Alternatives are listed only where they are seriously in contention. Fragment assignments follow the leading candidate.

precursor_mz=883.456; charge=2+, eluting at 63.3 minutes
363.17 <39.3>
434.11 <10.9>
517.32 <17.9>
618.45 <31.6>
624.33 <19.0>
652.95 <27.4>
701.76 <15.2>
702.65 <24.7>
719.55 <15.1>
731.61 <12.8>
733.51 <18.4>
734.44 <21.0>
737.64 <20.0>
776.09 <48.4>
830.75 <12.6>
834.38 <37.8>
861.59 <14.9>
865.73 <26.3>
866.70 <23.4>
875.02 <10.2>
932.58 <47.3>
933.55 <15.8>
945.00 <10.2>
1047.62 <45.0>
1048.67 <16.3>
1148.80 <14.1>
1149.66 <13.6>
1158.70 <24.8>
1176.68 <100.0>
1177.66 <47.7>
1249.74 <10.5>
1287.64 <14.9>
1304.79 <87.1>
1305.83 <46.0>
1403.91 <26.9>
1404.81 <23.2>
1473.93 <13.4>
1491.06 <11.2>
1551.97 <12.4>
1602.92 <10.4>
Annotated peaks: 517.32 = y4, 618.45 = y5 +T, 731.61 = y6 +L, 932.58 = y8 +SN, 1047.62 = y9 +D, 1176.68 = y10 +E, 1304.79 = y11 +K, 652.95 = y11++, 1403.91 = y12 +V, 702.65 = y12++, 776.09 = y13++ +F, 363.17 = b3 +SQF, 719.55 = b6 +VKE, 834.38 = b7 +D, 1249.74 = b11, 1158.70 = y10-H2O, 1287.64 = y11-NH3, 1602.92 = b14-NH3, 933.55 = y8 isotope, 1048.67 = y9 isotope, 1177.66 = y10 isotope, 1305.83 = y11 isotope, 1404.81 = y12 isotope
Assignment: SQFVKEDSNLTLQEK
Confidence: 0.99
Mods: none
Chemical formula: C76H124N20O28
Calculated mass: 1764.8894 Da
Bonds covered: 9 of 14
Protein's organism: Canis lupus
Measured neutral mass: 1764.897 Da
Stretches of unproven order: S1-Q2, S8-N9, L12-K15

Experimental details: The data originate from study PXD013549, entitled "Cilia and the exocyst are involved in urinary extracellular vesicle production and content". The sample material stems from Canis lupus familiaris. Conditions of this sample: strain: MDCK; material: extracellular vesicles from conditioned medium; medium: MEM with 5% exosome-depleted FBS; extract: ultracentrifugation pellet, tryptic digest. Digestion was done with trypsin. Instrument = LTQ Orbitrap Elite. Fragment m/z values are accurate only to about 0.5.